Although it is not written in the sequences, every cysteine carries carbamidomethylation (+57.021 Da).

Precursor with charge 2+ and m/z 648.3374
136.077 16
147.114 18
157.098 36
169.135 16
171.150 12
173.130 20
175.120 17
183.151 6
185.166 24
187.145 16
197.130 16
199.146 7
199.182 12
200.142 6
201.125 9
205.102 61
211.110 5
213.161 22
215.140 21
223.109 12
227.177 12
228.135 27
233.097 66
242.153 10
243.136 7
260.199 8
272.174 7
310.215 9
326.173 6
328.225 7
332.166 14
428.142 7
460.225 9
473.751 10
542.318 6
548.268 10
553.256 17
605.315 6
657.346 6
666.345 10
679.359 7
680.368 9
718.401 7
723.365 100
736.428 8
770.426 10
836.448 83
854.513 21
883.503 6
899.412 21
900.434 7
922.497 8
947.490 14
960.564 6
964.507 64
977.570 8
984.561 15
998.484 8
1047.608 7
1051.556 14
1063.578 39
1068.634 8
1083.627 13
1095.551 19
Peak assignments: y1 at 175.120, int VQ-CO at 200.142, a2 at 205.102, int VQ at 228.135, b2 at 233.097, int QL at 242.153, b3 at 332.166, b4 at 460.225, y4 at 553.256, y5 at 666.345, y6 at 723.365, y7 at 836.448, y8-NH3 at 947.490, y8 at 964.507, y9 at 1063.578
Best hit: TMVQLGICAFR (99%)
Chemical formula: C56H94N16O15S2 | Share of listed intensity explained: 49% | Bond coverage: 7 of 10

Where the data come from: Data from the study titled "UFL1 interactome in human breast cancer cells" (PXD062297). The sample was obtained from Homo sapiens. The sample: strain: MDA-MB-231; material: cells; genotype: stable expression of Flag-UFL1; treatment: MG132; anti-Flag pull-down of Flag-UFL1; time: 6 h MG132; extract: anti-Flag immunoprecipitate, in-gel tryptic digest. Digestion of the proteins employed trypsin. MS2 spectra: HCD, acquired on Q Exactive.